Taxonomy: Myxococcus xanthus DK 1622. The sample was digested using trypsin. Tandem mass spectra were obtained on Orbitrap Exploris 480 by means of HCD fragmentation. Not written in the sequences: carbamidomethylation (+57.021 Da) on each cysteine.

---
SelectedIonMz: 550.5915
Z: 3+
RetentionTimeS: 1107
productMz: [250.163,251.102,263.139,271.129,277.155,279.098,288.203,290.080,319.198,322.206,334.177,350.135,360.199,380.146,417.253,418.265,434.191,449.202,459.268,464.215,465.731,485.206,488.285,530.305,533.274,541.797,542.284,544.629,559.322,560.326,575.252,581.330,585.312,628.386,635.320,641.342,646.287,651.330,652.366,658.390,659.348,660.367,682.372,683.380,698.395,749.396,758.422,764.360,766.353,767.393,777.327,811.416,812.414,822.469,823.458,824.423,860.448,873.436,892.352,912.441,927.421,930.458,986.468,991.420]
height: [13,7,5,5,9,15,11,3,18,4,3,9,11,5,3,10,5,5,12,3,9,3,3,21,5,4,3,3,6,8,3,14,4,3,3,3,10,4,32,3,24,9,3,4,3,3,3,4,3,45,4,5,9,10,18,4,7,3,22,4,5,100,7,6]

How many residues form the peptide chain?
Its length is 15 residues.

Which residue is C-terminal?
R, arginine.

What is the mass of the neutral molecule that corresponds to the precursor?
It is 1648.753 Da, since (m/z − 1.00728) × 3 gives that value.

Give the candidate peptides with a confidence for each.
KGEMEAMDVEAVNAR (confidence 0.99)

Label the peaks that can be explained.
y6 659.348
b8 892.352
y5 530.305
y4 459.268
y3 360.199
b6 646.287
y9-H2O 986.468
b9 991.420
b7 777.327
y6-H2O 641.342
y7 758.422
y8 873.436
b5 575.252
Likely co-fragmented peptide: AVYDAYVTAK (2+), giving y3 319.198, b3 334.177, y4 418.265, b4 449.202, y5 581.330, y6 652.366, y7 767.393, y8 930.458